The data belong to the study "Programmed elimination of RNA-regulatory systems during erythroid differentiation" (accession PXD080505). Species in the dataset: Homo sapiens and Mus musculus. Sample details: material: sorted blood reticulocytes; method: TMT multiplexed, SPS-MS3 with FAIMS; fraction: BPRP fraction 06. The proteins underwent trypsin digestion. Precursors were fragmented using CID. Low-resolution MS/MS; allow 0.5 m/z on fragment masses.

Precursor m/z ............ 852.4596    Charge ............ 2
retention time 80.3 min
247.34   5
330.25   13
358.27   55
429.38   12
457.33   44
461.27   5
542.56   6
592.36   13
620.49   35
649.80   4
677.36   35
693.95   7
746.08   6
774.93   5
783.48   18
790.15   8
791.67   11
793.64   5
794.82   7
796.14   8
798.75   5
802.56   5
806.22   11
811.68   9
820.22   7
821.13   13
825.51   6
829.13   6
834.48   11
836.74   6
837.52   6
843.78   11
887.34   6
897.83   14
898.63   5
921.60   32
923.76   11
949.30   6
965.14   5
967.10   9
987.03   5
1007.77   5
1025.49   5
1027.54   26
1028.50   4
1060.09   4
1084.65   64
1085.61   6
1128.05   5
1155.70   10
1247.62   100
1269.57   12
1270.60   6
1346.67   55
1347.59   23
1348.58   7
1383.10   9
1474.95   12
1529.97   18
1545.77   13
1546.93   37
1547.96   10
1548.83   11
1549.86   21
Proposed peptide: (tmt)-QVYGPFYANIFR
ID confidence: 0.99
Chemical formula: C80[13C]4H119N18[15N]O19; Monoisotopic mass: 1702.9034 Da; Precursor mass error: +0.7 ppm; Bonds covered: 8 of 11; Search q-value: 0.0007; Species: Mus musculus; Observed mass: 1702.905 Da; Residues whose order the peaks leave open: P5-F6, Y7-A8, I10-F11
Annotation: a1 at 330.25, b1 at 358.27, a2 at 429.38, b2 at 457.33, a3 at 592.36, y5 or b3 at 620.49, b4 at 677.36, y6 at 783.48, precursor-H2O++ at 843.78, b6 at 921.60, y8 at 1027.54, y8 M+1 at 1028.50, y9 at 1084.65, y9 M+1 at 1085.61, b8 at 1155.70, y10 at 1247.62, b9 at 1269.57, b9 M+1 at 1270.60, y11 at 1346.67, y11 M+1 at 1347.59, b11 at 1529.97